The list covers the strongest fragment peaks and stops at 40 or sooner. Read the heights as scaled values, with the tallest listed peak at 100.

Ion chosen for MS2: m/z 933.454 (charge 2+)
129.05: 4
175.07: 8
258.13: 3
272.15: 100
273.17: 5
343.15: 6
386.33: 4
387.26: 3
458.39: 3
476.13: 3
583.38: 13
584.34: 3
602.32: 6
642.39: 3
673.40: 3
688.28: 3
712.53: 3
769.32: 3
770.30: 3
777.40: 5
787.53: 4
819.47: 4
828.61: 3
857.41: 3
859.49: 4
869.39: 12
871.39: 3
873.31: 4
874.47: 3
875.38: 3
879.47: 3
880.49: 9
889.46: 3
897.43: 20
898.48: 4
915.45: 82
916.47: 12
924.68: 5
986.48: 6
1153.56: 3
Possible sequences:
1) KQEQQAGSEPAEPVDPR (0.99)
PTMs: none; Molecular formula: C77H124N24O30; Calculated monoisotopic mass: 1864.8915 Da; Matched intensity: 47%; Order not shown by the fragments: Q2-E3, P10-A11, P13-D15
Ions assigned: 175.07 (y1+), 272.15 (y2+), 386.33 (b3+), 583.38 (y5+), 584.34 (y5+ 13C), 642.39 (b5+), 712.53 (y6+), 770.30 (b7+), 857.41 (b8+), 869.39 (y16++), 880.49 (y8+), 924.68 (parent-H2O++), 986.48 (b9+), 1153.56 (y11+)

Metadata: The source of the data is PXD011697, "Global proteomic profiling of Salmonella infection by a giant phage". This sample is of Salmonella phage SPN3US origin. Sample conditions: material: cells; medium: M9CA medium with glucose. Peptides were generated by digestion with trypsin. Which instrument? Orbitrap Fusion Lumos. MS2 resolution: low (0.5 m/z tolerance).